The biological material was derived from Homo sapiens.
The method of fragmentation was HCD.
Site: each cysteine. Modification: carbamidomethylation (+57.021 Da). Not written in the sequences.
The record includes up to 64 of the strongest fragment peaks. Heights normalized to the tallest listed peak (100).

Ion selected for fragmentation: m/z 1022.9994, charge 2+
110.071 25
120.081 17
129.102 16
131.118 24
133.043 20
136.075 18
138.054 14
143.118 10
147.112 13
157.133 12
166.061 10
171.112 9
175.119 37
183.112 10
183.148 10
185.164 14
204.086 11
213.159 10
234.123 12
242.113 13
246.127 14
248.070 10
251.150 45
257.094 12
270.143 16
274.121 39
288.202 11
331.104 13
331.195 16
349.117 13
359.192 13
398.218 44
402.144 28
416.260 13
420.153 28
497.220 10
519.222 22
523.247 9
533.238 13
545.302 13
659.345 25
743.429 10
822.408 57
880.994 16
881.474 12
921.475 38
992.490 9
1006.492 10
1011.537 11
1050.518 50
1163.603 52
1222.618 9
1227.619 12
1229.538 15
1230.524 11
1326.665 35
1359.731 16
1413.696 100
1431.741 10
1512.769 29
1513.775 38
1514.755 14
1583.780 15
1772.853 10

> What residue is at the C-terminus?
Arginine, symbol R.

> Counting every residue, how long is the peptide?
The peptide is 17 residues long.

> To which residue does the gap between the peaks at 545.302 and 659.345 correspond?
The distance between the peaks is 114.043, which fits the residue mass of asparagine (N), 114.043.

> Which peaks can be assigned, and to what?
y1 = 175.119 | y2 = 288.202 | y3 = 416.260 | y4 = 545.302 | y5 = 659.345 | y6 = 822.408 | y7 = 921.475 | y8 = 1050.518 | y9 = 1163.603 | y10 = 1326.665 | y11 = 1413.696 | y12 = 1512.769 | b2 = 274.121 | b5 = 533.238 | a2 = 246.127 | internal AV-CO = 143.118 | internal AV = 171.112 | internal CS = 248.070 | internal CST-H2O = 331.104 | internal CST = 349.117 | internal STAV = 359.192 | internal CSTA = 420.153 | imm(C(cam)) = 133.043 | imm(Y) = 136.075 | y12 13C = 1513.775

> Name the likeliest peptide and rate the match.
ICSTAVSYLEVYNEQIR
Confidence in the match: near certain, 99%

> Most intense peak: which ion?
The peak at m/z 1413.696 comes from y11, that is, the last 11 residues (SYLEVYNEQIR), charge 1+.

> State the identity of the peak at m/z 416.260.
m/z 416.260 represents y3, namely the last 3 residues (QIR), charge 1+.

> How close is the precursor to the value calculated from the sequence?
The calculated m/z comes out at 1023.0040, for an error of -4.5 ppm.